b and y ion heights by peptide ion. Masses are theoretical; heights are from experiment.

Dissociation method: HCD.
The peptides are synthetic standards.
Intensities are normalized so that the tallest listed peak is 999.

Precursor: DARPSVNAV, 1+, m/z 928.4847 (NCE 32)
187.071: 20 <b2>
303.166: 10 <y3>
343.172: 290 <b3>
586.320: 190 <y6>
626.326: 20 <b6>
740.369: 50 <b7>
742.421: 30 <y7>
811.406: 40 <b8>
813.458: 999 <y8>

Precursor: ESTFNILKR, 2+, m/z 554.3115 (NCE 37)
175.119: 639 <y1>
217.082: 80 <b2>
303.214: 290 <y2>
318.130: 50 <b3>
322.216: 80 <y5(2+)>
395.750: 170 <y6(2+)>
416.298: 639 <y3>
446.274: 110 <y7(2+)>
489.790: 90 <y8(2+)>
529.382: 480 <y4>
643.425: 999 <y5>
790.493: 579 <y6>
891.541: 280 <y7>
978.573: 90 <y8>

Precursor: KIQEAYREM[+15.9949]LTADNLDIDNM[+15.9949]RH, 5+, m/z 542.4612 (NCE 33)
156.077: 999 <y1>
242.186: 80 <b2>
250.147: 10 <b4(2+)>
287.132: 70 <y4(2+)>
312.178: 50 <y2>
340.182: 30 <b8(3+)>
344.645: 120 <y5(2+)>
370.245: 40 <b3>
389.194: 20 <b9(3+)>
401.187: 210 <y6(2+)>
458.701: 380 <y7(2+)>
460.571: 100 <b11(3+)>
499.287: 90 <b4>
509.769: 220 <b8(2+)>
515.243: 150 <y8(2+)>
564.256: 30 <y14(3+)>
570.325: 20 <b5>
572.264: 90 <y9(2+)>
573.256: 140 <y4>
583.287: 509 <b9(2+)>
607.270: 40 <y15(3+)>
629.778: 80 <y10(2+)>
639.829: 130 <b10(2+)>
665.296: 90 <y11(2+)>
688.283: 200 <y5>
690.353: 80 <b11(2+)>
725.872: 30 <b12(2+)>
783.385: 90 <b13(2+)>
801.367: 80 <y6>
840.406: 60 <b14(2+)>
916.394: 80 <y7>

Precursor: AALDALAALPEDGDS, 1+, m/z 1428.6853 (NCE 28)
256.166: 60 <b3>
371.193: 140 <b4>
393.125: 20 <y4>
442.230: 280 <b5>
555.314: 350 <b6>
619.221: 999 <y6>
626.351: 729 <b7>
697.388: 979 <b8>
732.305: 310 <y7>
803.342: 40 <y8>
810.472: 190 <b9>
874.379: 30 <y9>
987.463: 10 <y10>

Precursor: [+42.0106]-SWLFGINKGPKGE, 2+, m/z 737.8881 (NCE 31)
205.082: 30 <y2>
316.129: 639 <b2>
333.177: 50 <y3>
421.740: 20 <y8(2+)>
429.213: 989 <b3>
430.230: 220 <y4>
450.251: 70 <y9(2+)>
487.251: 310 <y5>
523.785: 320 <y10(2+)>
576.282: 140 <b4>
580.327: 240 <y11(2+)>
615.346: 140 <y6>
633.303: 190 <b5>
664.362: 70 <b12(2+)>
673.367: 150 <y12(2+)>
729.389: 430 <y7>
746.387: 30 <b6>
842.473: 290 <y8>
899.495: 969 <y9>
1045.547: 50 <b9>
1046.563: 999 <y10>
1142.599: 20 <b10>
1159.647: 180 <y11>

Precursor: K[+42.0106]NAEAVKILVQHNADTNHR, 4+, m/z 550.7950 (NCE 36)
175.119: 440 <y1>
285.156: 370 <b2>
312.178: 150 <y2>
356.193: 220 <b3>
414.191: 40 <y7(2+)>
426.221: 50 <y3>
482.721: 679 <y8(2+)>
485.235: 250 <b4>
515.946: 40 <y13(3+)>
527.268: 699 <y4>
556.273: 240 <b5>
596.284: 320 <y10(2+)>
639.341: 120 <y17(3+)>
642.295: 460 <y5>
652.826: 490 <y11(2+)>
655.341: 200 <b6>
677.356: 190 <y18(3+)>
709.368: 549 <y12(2+)>
713.333: 659 <y6>
773.416: 320 <y13(2+)>
827.375: 999 <y7>
858.469: 180 <y15(2+)>
964.434: 500 <y8>
1092.493: 160 <y9>
1191.561: 60 <y10>
1304.645: 50 <y11>

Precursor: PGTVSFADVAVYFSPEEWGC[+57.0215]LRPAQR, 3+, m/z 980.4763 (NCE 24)
256.129: 400 <b3>
355.198: 400 <b4>
442.230: 200 <b5>
572.296: 200 <y9(2+)>
589.298: 100 <b6>
660.335: 200 <b7>
775.362: 300 <b8>
793.381: 200 <y13(2+)>
866.915: 300 <y14(2+)>
874.430: 200 <b9>
945.468: 100 <b10>
948.446: 599 <y15(2+)>
997.981: 400 <y16(2+)>
1033.499: 899 <y17(2+)>
1083.033: 500 <y18(2+)>
1140.547: 599 <y19(2+)>
1176.066: 799 <y20(2+)>
1207.599: 100 <b12>
1249.600: 500 <y21(2+)>
1293.116: 999 <y22(2+)>
1342.650: 200 <y23(2+)>
1421.684: 100 <y25(2+)>

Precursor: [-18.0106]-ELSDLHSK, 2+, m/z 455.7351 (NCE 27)
147.113: 699 <y1>
225.123: 809 <b2>
234.145: 569 <y2>
300.161: 250 <y5(2+)>
312.155: 220 <b3>
343.677: 999 <y6(2+)>
371.204: 589 <y3>
400.219: 120 <y7(2+)>
427.182: 340 <b4>
484.288: 709 <y4>
599.315: 490 <y5>
677.325: 330 <b6>
686.347: 719 <y6>
764.357: 140 <b7>

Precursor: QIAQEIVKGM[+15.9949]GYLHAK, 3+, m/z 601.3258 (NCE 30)
147.113: 288 <y1>
218.150: 119 <y2>
242.150: 220 <b2>
313.187: 169 <b3>
355.209: 119 <y3>
446.721: 34 <y8(2+)>
510.768: 305 <y9(2+)>
560.303: 356 <y10(2+)>
570.288: 34 <b5>
616.845: 356 <y11(2+)>
681.366: 745 <y12(2+)>
688.378: 102 <y6>
745.395: 152 <y13(2+)>
780.914: 999 <y14(2+)>
835.413: 34 <y7>
837.456: 119 <y15(2+)>
892.435: 322 <y8>
1020.530: 186 <y9>
1119.598: 51 <y10>

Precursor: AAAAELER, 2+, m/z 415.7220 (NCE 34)
143.081: 819 <b2>
175.119: 509 <y1>
214.119: 200 <b3>
285.156: 20 <b4>
304.162: 100 <y2>
309.166: 10 <y5(2+)>
417.246: 390 <y3>
546.288: 470 <y4>
617.325: 679 <y5>
688.362: 999 <y6>
759.400: 130 <y7>

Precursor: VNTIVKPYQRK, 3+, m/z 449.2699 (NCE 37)
147.113: 60 <y1>
214.119: 100 <b2>
216.140: 10 <y3(2+)>
303.214: 10 <y2>
315.166: 20 <b3>
346.198: 140 <y5(2+)>
410.245: 120 <y6(2+)>
428.250: 10 <b4>
431.272: 30 <y3>
459.780: 40 <y7(2+)>
516.322: 20 <y8(2+)>
566.846: 40 <y9(2+)>
594.336: 70 <y4>
623.867: 20 <y10(2+)>
691.389: 999 <y5>
819.484: 250 <y6>
918.552: 230 <y7>
1031.636: 40 <y8>

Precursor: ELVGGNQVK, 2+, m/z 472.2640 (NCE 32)
147.113: 60 <y1>
243.134: 200 <b2>
246.181: 40 <y2>
351.201: 50 <y7(2+)>
374.240: 20 <y3>
488.283: 30 <y4>
545.304: 130 <y5>
602.326: 999 <y6>
701.394: 470 <y7>
814.478: 10 <y8>

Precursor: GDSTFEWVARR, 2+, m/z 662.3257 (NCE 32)
173.056: 30 <b2>
175.119: 200 <y1>
260.088: 30 <b3>
344.206: 120 <y5(2+)>
361.135: 20 <b4>
402.257: 30 <y3>
408.727: 20 <y6(2+)>
482.262: 50 <y7(2+)>
501.326: 30 <y4>
532.785: 50 <y8(2+)>
576.301: 999 <y9(2+)>
633.815: 20 <y10(2+)>
637.246: 10 <b6>
687.405: 60 <y5>
816.448: 30 <y6>
963.516: 20 <y7>
1149.532: 40 <b10>

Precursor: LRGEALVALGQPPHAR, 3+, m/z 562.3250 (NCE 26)
175.119: 50 <y1>
246.156: 20 <y2>
289.164: 430 <y5(2+)>
320.692: 60 <b6(2+)>
370.227: 120 <b7(2+)>
381.704: 50 <y7(2+)>
405.745: 290 <b8(2+)>
438.246: 70 <y8(2+)>
462.287: 100 <b9(2+)>
473.764: 40 <y9(2+)>
480.268: 140 <y4>
490.798: 70 <b10(2+)>
527.294: 20 <b5>
554.827: 20 <b11(2+)>
577.320: 999 <y5>
640.378: 230 <b6>
705.379: 110 <y6>
720.410: 10 <b14(2+)>
739.446: 310 <b7>
762.401: 460 <y7>
810.483: 729 <b8>
875.485: 100 <y8>
923.567: 90 <b9>
946.522: 90 <y9>
980.589: 130 <b10>
1108.647: 150 <b11>